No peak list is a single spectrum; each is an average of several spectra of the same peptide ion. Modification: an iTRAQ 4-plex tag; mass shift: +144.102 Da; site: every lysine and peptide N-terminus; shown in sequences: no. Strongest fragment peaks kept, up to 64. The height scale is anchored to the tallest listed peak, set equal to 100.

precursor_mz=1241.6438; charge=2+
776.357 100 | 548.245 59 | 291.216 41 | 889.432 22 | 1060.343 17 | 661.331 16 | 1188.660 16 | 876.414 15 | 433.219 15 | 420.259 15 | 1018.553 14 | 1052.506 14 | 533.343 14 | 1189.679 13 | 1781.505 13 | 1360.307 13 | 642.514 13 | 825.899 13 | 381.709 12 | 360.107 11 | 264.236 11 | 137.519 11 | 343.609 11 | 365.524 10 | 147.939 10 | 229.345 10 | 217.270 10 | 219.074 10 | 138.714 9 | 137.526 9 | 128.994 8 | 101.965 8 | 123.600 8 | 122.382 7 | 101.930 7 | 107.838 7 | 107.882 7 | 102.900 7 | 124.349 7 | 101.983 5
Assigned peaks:
291.216: y1
420.259: y2
433.219: b3
533.343: y3
548.245: b4
661.331: b5
776.357: b6
889.432: b7
1018.553: y7
1052.506: b8
1188.660: y9
1189.679: y9 13C
Candidate sequences:
1) SSNDLDIYEIGLNEELLEK (prob. 0.99)
Elemental formula: C103[13C]6H176N24[15N]2O39
Monoisotopic mass: 2481.2730 Da
Order not shown by the fragments: S1-N3, E9-I10, G11-L12, N13-L16

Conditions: The sample derives from Plasmodium falciparum. Ion dissociation was performed by HCD.